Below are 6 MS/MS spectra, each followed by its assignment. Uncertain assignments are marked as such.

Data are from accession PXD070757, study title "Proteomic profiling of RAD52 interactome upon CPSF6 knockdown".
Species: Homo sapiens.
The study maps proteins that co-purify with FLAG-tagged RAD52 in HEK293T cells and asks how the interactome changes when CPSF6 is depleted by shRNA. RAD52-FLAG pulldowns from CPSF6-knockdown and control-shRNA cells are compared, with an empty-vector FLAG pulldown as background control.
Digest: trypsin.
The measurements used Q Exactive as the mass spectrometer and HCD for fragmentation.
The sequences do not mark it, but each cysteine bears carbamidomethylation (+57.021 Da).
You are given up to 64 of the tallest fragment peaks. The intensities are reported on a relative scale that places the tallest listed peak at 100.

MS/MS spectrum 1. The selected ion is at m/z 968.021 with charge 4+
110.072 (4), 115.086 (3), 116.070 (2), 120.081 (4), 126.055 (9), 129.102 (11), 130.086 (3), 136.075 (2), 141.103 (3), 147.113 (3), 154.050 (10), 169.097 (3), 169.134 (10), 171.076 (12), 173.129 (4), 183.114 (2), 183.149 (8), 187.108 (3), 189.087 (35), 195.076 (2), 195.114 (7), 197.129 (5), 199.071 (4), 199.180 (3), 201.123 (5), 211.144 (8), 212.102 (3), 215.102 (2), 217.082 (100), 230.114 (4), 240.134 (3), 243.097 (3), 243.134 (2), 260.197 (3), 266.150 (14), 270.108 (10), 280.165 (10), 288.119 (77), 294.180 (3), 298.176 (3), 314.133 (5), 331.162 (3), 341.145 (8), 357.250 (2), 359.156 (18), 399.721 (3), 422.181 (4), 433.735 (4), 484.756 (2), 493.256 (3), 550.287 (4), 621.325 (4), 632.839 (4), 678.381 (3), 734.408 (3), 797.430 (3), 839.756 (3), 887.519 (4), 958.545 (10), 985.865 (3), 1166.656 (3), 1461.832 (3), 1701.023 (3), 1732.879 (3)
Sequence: SEAAPPAPPVTHSTPVTVSEPLLEKDFLAGVTQELIK (60%)
Fragment assignments: [(110.072, "imm H"), (120.081, "imm F"), (129.102, "y1-18"), (130.086, "y1-17"), (141.103, "internal AP-28"), (147.113, "y1"), (169.097, "internal AP"), (169.134, "internal PV-28"), (173.129, "internal VT-28"), (183.114, "internal VT-18"), (183.149, "internal PL-28"), (187.108, "internal VS"), (189.087, "a2"), (195.114, "internal PP"), (197.129, "internal PV"), (199.071, "b2-18"), (201.123, "internal VT"), (211.144, "internal PL"), (212.102, "internal TQ-18"), (217.082, "b2"), (230.114, "internal TQ"), (240.134, "internal AAP"), (243.134, "internal LE"), (260.197, "y2"), (266.150, "internal APP"), (270.108, "b3-18"), (280.165, "internal PVT-18"), (288.119, "b3"), (294.180, "internal PPV"), (298.176, "internal PVT"), (314.133, "internal SEP"), (331.162, "a4"), (341.145, "b4-18"), (359.156, "b4"), (887.519, "y8"), (1461.832, "y13")]

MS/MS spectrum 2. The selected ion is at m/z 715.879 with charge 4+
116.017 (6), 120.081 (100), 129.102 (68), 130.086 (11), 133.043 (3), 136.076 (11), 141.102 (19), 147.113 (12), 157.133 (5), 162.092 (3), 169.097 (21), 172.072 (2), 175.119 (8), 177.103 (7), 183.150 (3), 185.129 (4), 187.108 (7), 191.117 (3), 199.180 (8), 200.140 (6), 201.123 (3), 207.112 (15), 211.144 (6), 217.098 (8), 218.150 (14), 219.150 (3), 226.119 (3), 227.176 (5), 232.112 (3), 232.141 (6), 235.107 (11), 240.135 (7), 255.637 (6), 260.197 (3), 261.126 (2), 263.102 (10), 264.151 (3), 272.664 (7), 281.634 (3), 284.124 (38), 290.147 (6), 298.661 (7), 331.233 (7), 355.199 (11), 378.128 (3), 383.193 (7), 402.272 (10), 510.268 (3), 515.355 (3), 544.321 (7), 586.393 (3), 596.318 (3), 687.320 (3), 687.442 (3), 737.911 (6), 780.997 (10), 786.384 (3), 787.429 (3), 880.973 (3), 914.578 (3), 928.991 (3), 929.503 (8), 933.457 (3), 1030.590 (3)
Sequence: KLGNNCVFAPADVTSEKDVQTALALAK (99%)
Elemental formula: C124H206N34O41S
Theoretical neutral mass: 2859.4800 Da
Share of listed intensity explained: 60%
Protein's organism: Homo sapiens
Fragment assignments: [(120.081, "imm F"), (129.102, "y1-18"), (130.086, "y1-17"), (133.043, "imm C(cam)"), (141.102, "b3-18^2"), (147.113, "y1"), (200.140, "y2-18"), (201.123, "y2-17"), (218.150, "y2"), (240.135, "internal APA"), (255.637, "b5-17^2"), (264.151, "b5^2"), (284.124, "internal PAD"), (331.233, "y3"), (383.193, "internal PADV"), (402.272, "y4"), (510.268, "b5-17"), (515.355, "y5"), (586.393, "y6"), (687.320, "b6"), (687.442, "y7"), (737.911, "y14^2"), (786.384, "b7"), (914.578, "y9"), (928.991, "y18^2"), (933.457, "b8")]

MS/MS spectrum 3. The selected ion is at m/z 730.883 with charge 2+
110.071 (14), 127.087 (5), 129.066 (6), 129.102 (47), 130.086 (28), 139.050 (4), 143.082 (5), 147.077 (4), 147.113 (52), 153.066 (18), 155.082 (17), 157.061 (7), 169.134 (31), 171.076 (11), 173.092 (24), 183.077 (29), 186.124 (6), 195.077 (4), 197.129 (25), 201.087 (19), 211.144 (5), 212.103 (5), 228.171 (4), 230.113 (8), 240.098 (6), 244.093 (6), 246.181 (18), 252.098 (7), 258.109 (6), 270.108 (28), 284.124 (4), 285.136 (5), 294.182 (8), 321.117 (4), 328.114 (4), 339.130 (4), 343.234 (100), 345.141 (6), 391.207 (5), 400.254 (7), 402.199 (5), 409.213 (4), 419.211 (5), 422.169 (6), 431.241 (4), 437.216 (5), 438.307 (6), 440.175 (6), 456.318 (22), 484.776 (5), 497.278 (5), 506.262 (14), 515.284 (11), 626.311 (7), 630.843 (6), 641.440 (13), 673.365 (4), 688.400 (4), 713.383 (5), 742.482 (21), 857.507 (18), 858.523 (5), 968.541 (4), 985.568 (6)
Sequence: EASSTQDTGKLPVK (99%)
Elemental formula: C61H105N17O24
Theoretical neutral mass: 1459.7518 Da
Share of listed intensity explained: 70%
Protein's organism: Homo sapiens
Fragment assignments: [(129.102, "y1-18"), (130.086, "y1-17"), (147.113, "y1"), (169.134, "internal PV-28"), (173.092, "a2"), (183.077, "b2-18"), (186.124, "internal GK"), (197.129, "internal PV"), (201.087, "b2"), (211.144, "internal LP"), (212.103, "internal TQ-18"), (228.171, "y2-18"), (230.113, "internal TQ"), (244.093, "internal QD"), (246.181, "y2"), (270.108, "b3-18"), (343.234, "y3"), (345.141, "internal TQD"), (400.254, "internal TGKL"), (402.199, "internal DTGK"), (438.307, "y4-18"), (456.318, "y4"), (484.776, "y9-17^2"), (630.843, "y12^2"), (641.440, "y6"), (742.482, "y7"), (857.507, "y8"), (968.541, "y9-17"), (985.568, "y9")]

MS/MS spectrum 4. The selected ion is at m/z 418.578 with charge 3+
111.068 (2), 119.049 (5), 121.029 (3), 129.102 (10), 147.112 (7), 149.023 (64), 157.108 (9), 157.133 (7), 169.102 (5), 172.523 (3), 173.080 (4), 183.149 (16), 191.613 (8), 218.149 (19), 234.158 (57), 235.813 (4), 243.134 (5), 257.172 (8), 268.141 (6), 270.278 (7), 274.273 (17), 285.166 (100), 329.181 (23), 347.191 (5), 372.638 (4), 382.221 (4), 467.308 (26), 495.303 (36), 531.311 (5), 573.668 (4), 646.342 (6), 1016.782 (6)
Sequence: RQPILDAIEAK (99%)
Elemental formula: C55H96N16O17
Theoretical neutral mass: 1252.7139 Da
Share of listed intensity explained: 55%
Protein's organism: Homo sapiens
Fragment assignments: [(129.102, "y1-18"), (147.112, "y1"), (191.613, "b3^2"), (218.149, "y2"), (243.134, "internal IE"), (257.172, "a2"), (268.141, "b2-17"), (285.166, "b2"), (329.181, "y3-18"), (347.191, "y3"), (382.221, "b3"), (467.308, "a4"), (495.303, "b4"), (531.311, "y5"), (646.342, "y6")]

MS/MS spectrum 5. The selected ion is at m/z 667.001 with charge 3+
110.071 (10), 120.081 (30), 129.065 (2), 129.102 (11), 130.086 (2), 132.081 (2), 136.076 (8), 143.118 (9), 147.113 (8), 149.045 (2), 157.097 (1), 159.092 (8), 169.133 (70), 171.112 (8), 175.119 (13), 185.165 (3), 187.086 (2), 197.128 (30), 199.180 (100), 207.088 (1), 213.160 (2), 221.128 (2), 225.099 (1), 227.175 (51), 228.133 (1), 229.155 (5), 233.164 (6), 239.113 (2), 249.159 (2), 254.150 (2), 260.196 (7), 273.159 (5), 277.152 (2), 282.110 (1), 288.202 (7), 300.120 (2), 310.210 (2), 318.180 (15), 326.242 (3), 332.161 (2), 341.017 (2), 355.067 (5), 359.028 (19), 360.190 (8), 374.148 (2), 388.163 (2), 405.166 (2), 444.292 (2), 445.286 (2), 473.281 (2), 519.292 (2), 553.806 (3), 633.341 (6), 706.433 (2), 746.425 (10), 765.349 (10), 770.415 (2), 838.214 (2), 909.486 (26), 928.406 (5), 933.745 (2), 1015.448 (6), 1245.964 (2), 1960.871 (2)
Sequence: LLVATTFTHSYPFCWR (70%)
Fragment assignments: [(110.071, "imm H"), (120.081, "imm F"), (136.076, "imm Y"), (143.118, "internal VA-28"), (159.092, "imm W"), (171.112, "internal VA"), (175.119, "y1"), (185.165, "internal LV-28"), (199.180, "a2"), (207.088, "internal HS-18"), (213.160, "internal LV"), (225.099, "internal HS"), (227.175, "b2"), (239.113, "internal TH"), (326.242, "b3"), (388.163, "internal HSY"), (765.349, "y5"), (928.406, "y6"), (1015.448, "y7")]
Further peaks fit a co-eluting peptide: LLPVYLNCVLK [z=2] - y1 147.113, y2 260.196, y4 519.292, y5 633.341, y6 746.425, y7 909.486

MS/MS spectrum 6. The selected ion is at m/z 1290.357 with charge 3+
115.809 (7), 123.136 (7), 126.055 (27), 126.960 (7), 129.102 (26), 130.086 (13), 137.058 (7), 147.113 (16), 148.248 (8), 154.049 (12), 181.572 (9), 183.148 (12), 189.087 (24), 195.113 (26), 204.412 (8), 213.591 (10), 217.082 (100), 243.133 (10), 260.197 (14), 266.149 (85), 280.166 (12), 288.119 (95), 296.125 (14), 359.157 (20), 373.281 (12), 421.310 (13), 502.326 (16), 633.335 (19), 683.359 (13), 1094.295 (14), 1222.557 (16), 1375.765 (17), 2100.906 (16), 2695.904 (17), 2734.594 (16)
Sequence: SEAAPPAPPVTHSTPVTVSEPLLEKDFLAGVTQELIK (60%)
Fragment assignments: [(129.102, "y1-18"), (130.086, "y1-17"), (147.113, "y1"), (189.087, "a2"), (195.113, "internal PP"), (217.082, "b2"), (243.133, "internal LE"), (260.197, "y2"), (266.149, "internal APP"), (288.119, "b3"), (359.157, "b4"), (373.281, "y3"), (502.326, "y4")]